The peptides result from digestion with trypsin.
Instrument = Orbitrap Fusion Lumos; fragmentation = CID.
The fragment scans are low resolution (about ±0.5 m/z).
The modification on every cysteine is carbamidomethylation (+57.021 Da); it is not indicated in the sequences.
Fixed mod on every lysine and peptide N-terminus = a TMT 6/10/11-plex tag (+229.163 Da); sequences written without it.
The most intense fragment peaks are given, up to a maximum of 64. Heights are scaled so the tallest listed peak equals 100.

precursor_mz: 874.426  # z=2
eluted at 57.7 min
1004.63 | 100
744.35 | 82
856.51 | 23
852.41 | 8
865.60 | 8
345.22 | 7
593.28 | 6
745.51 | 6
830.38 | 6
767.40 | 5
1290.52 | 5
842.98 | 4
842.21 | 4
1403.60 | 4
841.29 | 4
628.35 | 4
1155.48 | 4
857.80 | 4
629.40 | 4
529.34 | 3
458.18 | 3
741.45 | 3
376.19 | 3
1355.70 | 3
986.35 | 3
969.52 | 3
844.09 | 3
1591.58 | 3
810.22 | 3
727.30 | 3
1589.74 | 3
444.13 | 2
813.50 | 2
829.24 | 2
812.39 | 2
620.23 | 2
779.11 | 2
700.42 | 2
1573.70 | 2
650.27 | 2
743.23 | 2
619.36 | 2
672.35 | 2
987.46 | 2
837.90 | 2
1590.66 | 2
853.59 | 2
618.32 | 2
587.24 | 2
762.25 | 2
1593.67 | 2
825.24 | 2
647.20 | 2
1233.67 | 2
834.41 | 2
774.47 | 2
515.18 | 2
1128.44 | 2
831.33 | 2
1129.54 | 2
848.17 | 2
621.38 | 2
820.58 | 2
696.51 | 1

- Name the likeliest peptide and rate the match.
  DIGNDPQGEAEFAR [0.99]

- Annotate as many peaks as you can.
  {"345.22": "b1", "376.19": "y3-NH3", "458.18": "b2", "593.28": "y5", "727.30": "b5-NH3", "744.35": "b5", "745.51": "b5 13C", "813.50": "a6", "841.29": "b6", "969.52": "b7", "986.35": "y9-H2O", "1004.63": "y9", "1155.48": "b9", "1290.52": "y12", "1355.70": "b11", "1403.60": "y13", "1573.70": "b13"}